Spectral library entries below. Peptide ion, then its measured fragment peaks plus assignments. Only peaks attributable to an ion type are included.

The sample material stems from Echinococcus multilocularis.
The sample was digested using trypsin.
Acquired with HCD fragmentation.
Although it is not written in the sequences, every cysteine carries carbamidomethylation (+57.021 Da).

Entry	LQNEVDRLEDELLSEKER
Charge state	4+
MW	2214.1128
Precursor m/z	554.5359
MZ  Abundance  ion
175.119  236  y1
199.180  94  int. LL-CO
201.124  47  int. LS
216.096  128  int. NE-CO
225.123  135  b2-NH3
226.082  53  int. NE-H2O
227.175  60  int. LL
242.150  245  b2
244.093  83  int. NE
245.077  84  int. ED
272.145  33  y4-H2O²⁺
304.162  55  y2
324.670  123  y5²⁺
381.213  76  y6²⁺
432.255  198  y3
437.758  59  y7²⁺
514.263  59  int. DRLE
543.288  36  y4-H2O
561.299  195  y4
630.318  49  y5-H2O
631.307  65  y5-NH3
648.331  999  y5
758.897  35  y12²⁺
759.400  40  y12²⁺ isotope
761.416  543  y6
865.944  92  y14²⁺
874.500  142  y7
1003.535  66  y8
1118.565  38  y9
1324.586  55  b11-NH3
Posterior probability: 0.99

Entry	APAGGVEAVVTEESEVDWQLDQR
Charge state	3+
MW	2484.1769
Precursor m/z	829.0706
MZ  Abundance  ion
175.119  573  y1
303.177  999  y2
418.206  288  y3
531.295  264  y4
653.321  278  b8
659.340  404  y5
752.394  486  b9
845.423  365  y6
851.455  353  b10
960.459  512  y7
1059.525  289  y8
1188.565  260  y9
Posterior probability: 0.99

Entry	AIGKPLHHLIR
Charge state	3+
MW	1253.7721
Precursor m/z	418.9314
MZ  Abundance  ion
110.072  581  immonium H
157.134  999  a2
175.119  327  y1
183.149  178  int. PL-CO
185.129  71  b2
186.123  254  int. GK
211.145  64  int. PL
223.155  49  int. LH-CO
251.150  74  int. LH
269.677  216  y4²⁺
275.126  50  int. HH
288.203  107  y2
338.206  400  y5²⁺
348.204  83  int. PLH
394.750  65  y6²⁺
401.287  247  y3
443.275  638  y7²⁺
535.835  133  y9²⁺
538.347  441  y4
675.405  351  y5
788.491  145  y6
885.543  423  y7
Posterior probability: 0.99